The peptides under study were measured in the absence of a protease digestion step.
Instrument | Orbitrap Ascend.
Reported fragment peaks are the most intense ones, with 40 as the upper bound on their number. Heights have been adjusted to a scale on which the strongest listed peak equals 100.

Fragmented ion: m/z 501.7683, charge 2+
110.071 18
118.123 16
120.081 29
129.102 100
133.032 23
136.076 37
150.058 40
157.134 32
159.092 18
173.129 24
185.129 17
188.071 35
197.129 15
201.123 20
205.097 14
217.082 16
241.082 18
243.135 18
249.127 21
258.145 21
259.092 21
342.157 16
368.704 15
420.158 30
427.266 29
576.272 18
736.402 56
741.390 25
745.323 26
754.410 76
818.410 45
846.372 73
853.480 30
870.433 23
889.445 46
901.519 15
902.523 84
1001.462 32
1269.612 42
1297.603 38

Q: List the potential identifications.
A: IAKNPETVM
Confidence: 99%

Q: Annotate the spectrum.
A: 150.058 [y1], 157.134 [a2], 185.129 [b2], 249.127 [y2], 368.704 [b7-H2O^2], 427.266 [b4], 576.272 [y5], 736.402 [b7-H2O], 754.410 [b7], 818.410 [y7], 853.480 [b8], 889.445 [y8]

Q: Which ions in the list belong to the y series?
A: y1, y2, y5, y7 and y8.

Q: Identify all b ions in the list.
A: b2, b4, b7 and b8.

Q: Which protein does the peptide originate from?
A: Mitochondrial intermediate peptidase (MIPEP, Q99797), residues 310 to 318.

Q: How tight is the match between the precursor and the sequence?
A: Calculated m/z: 501.7681; error: +0.5 ppm.